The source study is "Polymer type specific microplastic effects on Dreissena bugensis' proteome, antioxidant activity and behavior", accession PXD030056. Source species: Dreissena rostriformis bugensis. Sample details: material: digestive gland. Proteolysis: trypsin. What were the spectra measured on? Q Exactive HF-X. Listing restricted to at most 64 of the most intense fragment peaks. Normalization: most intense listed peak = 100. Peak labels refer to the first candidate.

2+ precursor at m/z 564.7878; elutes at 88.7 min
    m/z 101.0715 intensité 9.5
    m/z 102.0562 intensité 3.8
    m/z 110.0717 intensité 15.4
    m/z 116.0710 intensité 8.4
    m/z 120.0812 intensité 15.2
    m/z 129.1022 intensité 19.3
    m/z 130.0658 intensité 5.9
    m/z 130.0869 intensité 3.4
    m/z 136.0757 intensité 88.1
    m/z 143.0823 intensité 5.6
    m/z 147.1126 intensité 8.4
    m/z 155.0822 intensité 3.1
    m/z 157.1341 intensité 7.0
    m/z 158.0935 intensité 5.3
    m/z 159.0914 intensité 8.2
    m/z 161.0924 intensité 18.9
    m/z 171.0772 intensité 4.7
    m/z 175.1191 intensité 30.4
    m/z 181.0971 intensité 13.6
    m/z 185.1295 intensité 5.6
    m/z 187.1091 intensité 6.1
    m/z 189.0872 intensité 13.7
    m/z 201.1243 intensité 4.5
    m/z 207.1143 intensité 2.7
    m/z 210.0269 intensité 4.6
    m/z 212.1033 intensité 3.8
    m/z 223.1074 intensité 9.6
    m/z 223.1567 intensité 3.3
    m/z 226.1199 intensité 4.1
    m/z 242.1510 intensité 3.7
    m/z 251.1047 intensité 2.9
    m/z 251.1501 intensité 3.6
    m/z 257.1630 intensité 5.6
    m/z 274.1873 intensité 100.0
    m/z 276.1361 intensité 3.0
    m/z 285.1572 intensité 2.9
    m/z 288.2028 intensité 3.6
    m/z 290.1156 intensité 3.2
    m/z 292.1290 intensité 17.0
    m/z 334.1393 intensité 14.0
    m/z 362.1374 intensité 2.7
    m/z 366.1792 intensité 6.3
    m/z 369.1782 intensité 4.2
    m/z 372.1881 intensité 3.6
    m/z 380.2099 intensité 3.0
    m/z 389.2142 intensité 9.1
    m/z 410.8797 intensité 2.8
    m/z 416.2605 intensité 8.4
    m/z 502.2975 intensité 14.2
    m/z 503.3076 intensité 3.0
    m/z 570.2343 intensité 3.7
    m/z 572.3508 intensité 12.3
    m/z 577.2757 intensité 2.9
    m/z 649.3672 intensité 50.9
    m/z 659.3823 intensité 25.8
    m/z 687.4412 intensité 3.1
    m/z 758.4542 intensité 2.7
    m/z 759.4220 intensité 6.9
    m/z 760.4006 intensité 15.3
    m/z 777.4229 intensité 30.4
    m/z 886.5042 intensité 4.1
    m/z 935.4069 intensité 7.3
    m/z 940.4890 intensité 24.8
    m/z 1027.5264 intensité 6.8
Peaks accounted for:
  101.0715 Q immonium
  120.0812 F immonium
  136.0757 Y immonium
  158.0935 y1-NH3
  161.0924 a2
  171.0772 b2-H2O
  175.1191 y1
  189.0872 b2
  223.1074 SY-CO internal
  251.1047 SY internal
  257.1630 y2-NH3
  274.1873 y2
  276.1361 QF internal
  292.1290 YQ internal
  334.1393 b3-H2O
  372.1881 y3-NH3
  380.2099 y6-H2O^2
  389.2142 y3
  502.2975 y4
  649.3672 y5
  759.4220 y6-H2O
  760.4006 y6-NH3
  777.4229 y6
  940.4890 y7
  1027.5264 y8
Potential peptides: {"TSYQFLDVR": 0.99}
Mods: none
Error: -0.1 ppm
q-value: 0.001
Precursor neutral mass: 1127.561 Da
Residues whose order the peaks leave open: none